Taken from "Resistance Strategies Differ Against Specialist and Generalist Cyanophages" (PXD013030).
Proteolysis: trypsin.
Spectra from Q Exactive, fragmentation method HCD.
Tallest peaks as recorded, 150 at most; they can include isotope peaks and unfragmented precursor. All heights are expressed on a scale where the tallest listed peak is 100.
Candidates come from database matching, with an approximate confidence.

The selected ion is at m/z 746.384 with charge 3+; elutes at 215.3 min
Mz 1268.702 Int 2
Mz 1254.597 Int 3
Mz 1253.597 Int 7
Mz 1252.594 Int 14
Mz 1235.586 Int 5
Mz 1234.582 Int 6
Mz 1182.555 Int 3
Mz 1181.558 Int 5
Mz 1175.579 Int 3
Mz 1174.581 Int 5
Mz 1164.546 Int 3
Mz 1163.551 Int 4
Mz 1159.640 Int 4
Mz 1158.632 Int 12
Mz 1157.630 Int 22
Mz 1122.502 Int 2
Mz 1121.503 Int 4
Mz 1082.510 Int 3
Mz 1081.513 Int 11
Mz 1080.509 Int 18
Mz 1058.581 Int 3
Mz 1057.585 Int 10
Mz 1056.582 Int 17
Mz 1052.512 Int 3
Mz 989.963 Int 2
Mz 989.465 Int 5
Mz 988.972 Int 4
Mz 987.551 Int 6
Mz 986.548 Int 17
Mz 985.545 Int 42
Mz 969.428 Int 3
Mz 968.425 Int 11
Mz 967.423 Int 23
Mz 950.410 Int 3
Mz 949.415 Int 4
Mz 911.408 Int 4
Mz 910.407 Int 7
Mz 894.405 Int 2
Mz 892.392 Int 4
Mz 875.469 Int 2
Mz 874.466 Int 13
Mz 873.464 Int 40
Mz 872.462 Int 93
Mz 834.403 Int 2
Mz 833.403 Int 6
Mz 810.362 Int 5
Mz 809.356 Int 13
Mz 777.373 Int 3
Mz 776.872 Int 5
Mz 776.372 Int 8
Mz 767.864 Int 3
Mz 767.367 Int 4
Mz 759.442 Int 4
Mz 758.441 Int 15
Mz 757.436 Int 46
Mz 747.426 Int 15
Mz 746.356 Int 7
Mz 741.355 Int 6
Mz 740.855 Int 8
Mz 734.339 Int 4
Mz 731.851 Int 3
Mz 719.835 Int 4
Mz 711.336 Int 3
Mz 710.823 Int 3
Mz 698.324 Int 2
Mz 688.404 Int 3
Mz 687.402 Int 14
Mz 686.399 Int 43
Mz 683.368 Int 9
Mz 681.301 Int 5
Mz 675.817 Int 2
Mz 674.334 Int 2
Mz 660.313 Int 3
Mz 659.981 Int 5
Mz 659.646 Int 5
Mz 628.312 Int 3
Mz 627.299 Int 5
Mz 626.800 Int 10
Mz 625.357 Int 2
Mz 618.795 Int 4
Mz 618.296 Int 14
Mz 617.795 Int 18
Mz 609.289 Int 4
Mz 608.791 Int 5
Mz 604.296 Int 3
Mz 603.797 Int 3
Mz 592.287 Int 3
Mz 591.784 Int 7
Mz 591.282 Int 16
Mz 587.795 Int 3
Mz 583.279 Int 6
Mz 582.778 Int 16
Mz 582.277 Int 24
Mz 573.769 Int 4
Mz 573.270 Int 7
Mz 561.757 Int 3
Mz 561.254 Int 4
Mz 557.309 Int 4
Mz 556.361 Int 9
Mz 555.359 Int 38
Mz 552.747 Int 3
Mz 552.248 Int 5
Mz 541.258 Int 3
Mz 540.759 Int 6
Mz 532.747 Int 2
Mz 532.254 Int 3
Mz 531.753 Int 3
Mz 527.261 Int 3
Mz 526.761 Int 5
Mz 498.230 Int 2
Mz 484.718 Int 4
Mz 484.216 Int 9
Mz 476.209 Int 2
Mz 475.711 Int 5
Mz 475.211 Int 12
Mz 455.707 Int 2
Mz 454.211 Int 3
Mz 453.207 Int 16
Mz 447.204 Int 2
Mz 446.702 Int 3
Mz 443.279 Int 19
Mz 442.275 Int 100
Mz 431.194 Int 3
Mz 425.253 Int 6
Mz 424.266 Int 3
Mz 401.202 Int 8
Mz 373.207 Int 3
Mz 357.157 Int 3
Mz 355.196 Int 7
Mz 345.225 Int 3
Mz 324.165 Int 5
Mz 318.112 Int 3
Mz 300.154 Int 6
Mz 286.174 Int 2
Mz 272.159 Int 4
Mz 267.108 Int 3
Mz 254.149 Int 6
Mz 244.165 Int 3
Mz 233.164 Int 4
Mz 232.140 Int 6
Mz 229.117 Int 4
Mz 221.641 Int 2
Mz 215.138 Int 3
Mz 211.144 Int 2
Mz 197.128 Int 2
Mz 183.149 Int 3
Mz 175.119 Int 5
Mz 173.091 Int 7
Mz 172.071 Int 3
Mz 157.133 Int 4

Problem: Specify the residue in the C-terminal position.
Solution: It is arginine (R).

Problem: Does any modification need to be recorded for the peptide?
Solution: No, none to report.

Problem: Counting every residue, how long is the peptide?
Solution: Residue count: 21.

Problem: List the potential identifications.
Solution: SVHEPMQTGITAIDAMIPIGR [0.99]

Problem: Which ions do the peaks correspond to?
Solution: y4 = 442.275; y8 = 872.462; y7 = 757.436; y6 = 686.399; y9 = 985.545; y8 M+1 = 873.464; y5 = 555.359; b11-H2O++ = 582.277; b9 = 967.423; y11 = 1157.630; y4 M+1 = 443.279; b12-H2O++ = 617.795; b10 = 1080.509; y10 = 1056.582; y9 M+1 = 986.548; b11-H2O++ M+1 = 582.778; b11++ = 591.282; b4 = 453.207; y7 M+1 = 758.441; b12 = 1252.594; y6 M+1 = 687.402; b12-H2O++ M+1 = 618.296; b7 = 809.356; y8 M+2 = 874.466; b9-H2O++ = 475.211; y11 M+1 = 1158.632; b10 M+1 = 1081.513; b9 M+1 = 968.425; y10 M+1 = 1057.585; b12++ = 626.800; b9++ = 484.216; y5 M+1 = 556.361; b14++ = 740.855; b15++ = 776.372; internal TAID = 401.202; b12 M+1 = 1253.597; b11++ M+1 = 591.784; b8 = 910.407; internal TA = 173.091; y2 = 232.140; y9 M+2 = 987.551; internal AID = 300.154; y4-NH3 = 425.253; b10++ = 540.759; b14++ M+1 = 741.355; b11-H2O++ M+2 = 583.279; b12-H2O = 1234.582; internal TGI-H2O = 254.149; b12++ M+1 = 627.299; b9-H2O++ M+1 = 475.711; b6 = 681.301; b3 = 324.165; b11 = 1181.558; b15++ M+1 = 776.872; y1 = 175.119; b7 M+1 = 810.362; b12-H2O M+1 = 1235.586; y7 M+2 = 759.442; b12-H2O++ M+2 = 618.795; b11-H2O = 1163.551; internal ID = 229.117; b9-H2O = 949.415; b15-H2O++ = 767.367; internal TGI = 272.159; b8-H2O = 892.392; b8 M+1 = 911.408; b9++ M+1 = 484.718; y11 M+2 = 1159.640; b9 M+2 = 969.428; b15++ M+2 = 777.373; internal TGIT = 373.207; b14-H2O++ = 731.851; b10-H2O++ = 531.753; b10 M+2 = 1082.510; y6 M+2 = 688.404; y4-H2O = 424.266; b10-H2O++ M+1 = 532.254; internal IT = 215.138; b4 M+1 = 454.211; b11 M+1 = 1182.555; b9-H2O M+1 = 950.410; internal HE = 267.108; b12 M+2 = 1254.597; internal PMQTGI = 628.312; internal PMQ = 357.157; b8-H2O++ = 446.702; a10 = 1052.512; internal IDAM = 431.194; b10++ M+1 = 541.258; internal IP-CO = 183.149; y10 M+2 = 1058.581; internal DAM = 318.112; b11-H2O M+1 = 1164.546; b15-H2O++ M+1 = 767.864; y3 = 345.225; b11++ M+2 = 592.287; internal IT-H2O = 197.128; y8 M+3 = 875.469; internal ITA = 286.174; b8-H2O++ M+1 = 447.204; b13-H2O++ = 674.334; b8++ = 455.707; b9-H2O++ M+2 = 476.209; y4++ = 221.641; internal IP = 211.144